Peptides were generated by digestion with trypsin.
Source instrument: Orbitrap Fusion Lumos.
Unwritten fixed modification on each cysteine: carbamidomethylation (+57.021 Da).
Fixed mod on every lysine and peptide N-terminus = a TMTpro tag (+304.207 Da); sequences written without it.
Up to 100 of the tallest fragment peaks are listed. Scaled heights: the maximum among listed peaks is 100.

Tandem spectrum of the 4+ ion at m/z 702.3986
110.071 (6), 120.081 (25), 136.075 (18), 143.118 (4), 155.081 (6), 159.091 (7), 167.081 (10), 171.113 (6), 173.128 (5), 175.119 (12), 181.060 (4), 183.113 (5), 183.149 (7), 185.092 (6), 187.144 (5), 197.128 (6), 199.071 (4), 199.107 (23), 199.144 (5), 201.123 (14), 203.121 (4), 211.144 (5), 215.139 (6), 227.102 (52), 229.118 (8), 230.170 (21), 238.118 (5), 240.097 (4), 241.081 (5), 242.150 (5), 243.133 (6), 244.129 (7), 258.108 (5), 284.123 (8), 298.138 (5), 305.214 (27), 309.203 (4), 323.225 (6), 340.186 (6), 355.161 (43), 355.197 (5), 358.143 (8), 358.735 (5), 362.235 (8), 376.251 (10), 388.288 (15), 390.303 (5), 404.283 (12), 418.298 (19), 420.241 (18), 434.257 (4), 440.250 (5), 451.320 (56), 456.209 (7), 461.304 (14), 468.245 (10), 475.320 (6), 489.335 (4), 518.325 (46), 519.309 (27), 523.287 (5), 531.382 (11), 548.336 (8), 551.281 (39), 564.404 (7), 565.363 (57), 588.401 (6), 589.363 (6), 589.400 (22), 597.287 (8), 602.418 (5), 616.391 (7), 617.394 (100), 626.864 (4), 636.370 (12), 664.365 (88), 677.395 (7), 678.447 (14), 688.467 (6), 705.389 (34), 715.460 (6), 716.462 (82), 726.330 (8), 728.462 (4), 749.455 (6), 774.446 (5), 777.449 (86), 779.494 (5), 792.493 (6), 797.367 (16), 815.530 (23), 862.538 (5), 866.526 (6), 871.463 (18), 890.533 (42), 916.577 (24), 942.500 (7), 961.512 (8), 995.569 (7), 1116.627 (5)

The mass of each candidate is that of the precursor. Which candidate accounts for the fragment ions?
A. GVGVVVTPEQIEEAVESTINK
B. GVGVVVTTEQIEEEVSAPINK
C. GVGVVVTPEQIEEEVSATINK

A fits best.

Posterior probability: 99%
Ion assignments: {"y1": 451.320, "y2": 565.363, "y3": 678.447, "y4": 779.494, "y5": 866.526, "y6": 995.569, "b1": 362.235, "b2": 461.304, "b3": 518.325, "b4": 617.394, "b5": 716.462, "b6": 815.530, "b7": 916.577, "y2-NH3": 548.336, "a4": 589.400, "a5": 688.467, "internal PEQ": 355.161, "internal TPEQ": 456.209, "internal PEQI": 468.245, "internal PEQIE": 597.287, "internal PEQIEE": 726.330, "tag ion": 305.214}